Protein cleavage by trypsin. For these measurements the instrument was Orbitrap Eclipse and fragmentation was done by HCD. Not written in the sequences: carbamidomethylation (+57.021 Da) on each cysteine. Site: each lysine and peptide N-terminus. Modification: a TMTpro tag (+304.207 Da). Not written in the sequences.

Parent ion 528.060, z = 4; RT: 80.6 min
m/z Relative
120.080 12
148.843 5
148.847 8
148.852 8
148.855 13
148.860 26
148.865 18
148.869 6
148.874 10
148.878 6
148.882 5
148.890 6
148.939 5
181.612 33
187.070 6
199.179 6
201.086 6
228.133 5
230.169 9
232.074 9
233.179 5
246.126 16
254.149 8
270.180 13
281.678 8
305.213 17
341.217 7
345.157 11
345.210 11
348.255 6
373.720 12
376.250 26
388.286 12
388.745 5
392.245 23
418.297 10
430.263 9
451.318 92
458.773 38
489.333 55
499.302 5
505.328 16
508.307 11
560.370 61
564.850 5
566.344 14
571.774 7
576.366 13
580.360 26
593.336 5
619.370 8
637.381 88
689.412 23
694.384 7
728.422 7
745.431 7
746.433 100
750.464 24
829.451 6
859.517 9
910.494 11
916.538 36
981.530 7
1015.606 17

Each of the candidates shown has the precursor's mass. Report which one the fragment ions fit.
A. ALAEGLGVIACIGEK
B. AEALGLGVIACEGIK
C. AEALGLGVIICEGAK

A - ALAEGLGVIACIGEK. Matched b and y ions per candidate: 14 for A, 10 for B and 8 for C.

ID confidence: 99%
Fragment annotation: 451.318 y1, 580.360 y2, 637.381 y3, 750.464 y4, 910.494 y5, 981.530 y6, 376.250 b1, 489.333 b2, 560.370 b3, 689.412 b4, 746.433 b5, 859.517 b6, 916.538 b7, 1015.606 b8, 281.678 y2-H2O++, 619.370 y3-H2O, 728.422 b5-H2O, 348.255 a1, 187.070 internal EG, 201.086 internal AE, 228.133 internal GLG, 232.074 internal AC, 270.180 internal LGV, 341.217 internal GVIA, 345.157 internal IAC, 305.213 tag ion